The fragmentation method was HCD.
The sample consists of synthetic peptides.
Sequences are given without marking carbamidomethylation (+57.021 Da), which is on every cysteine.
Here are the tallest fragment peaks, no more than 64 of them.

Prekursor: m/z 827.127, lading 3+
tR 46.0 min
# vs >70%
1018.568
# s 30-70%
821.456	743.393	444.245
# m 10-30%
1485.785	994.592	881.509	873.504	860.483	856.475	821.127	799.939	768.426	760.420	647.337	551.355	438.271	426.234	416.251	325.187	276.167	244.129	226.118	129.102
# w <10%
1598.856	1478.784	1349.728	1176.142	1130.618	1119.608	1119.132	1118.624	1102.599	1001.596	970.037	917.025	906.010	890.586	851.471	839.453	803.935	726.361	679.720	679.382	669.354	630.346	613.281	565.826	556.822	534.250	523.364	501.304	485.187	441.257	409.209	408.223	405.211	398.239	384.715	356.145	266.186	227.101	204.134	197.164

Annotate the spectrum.
y2 276.167; y3 405.211; y4 534.250; y5 647.337; y6 760.420; y7 873.504; y8 1001.596; y8^2 501.304; y9^2 565.826; y10^2 630.346; y12 1485.785; y12^2 743.393; y13 1598.856; y13^2 799.939; y14^2 856.475; y15^2 906.010; y16^2 970.037; y17^2 1018.568; y19^2 1118.624; y20^2 1176.142; b2 244.129; b4 444.245; b6 669.354; b7 768.426; b7^2 384.715; b8 881.509; b8^2 441.257; b9 994.592; b12 1349.728; b13 1478.784; b14^2 803.935; b15^2 860.483; b16^2 917.025; b19^2 1102.599; y9-H2O^2 556.822; b2-H2O 226.118; b2-NH3 227.101; b4-H2O 426.234; b15-H2O^2 851.471; a4 416.251; precursor-H2O^3 821.127; precursor-NH3^3 821.456; internal PQV 325.187; internal PEE 356.145; internal IPQV 438.271; internal PEEE 485.187; internal PQVLL 551.355; internal PEEEK 613.281; y19^2 13C 1119.132

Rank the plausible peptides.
{"KDSIPQVLLPEEEKLIIEETR": "99%"}

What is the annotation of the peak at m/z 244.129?
The ion b2 accounts for m/z 244.129: the first 2 residues (KD), charge 1+.

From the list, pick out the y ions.
y2, y3, y4, y5, y6, y7, y8, y9, y10, y12, y13, y14, y15, y16, y17, y19 and y20.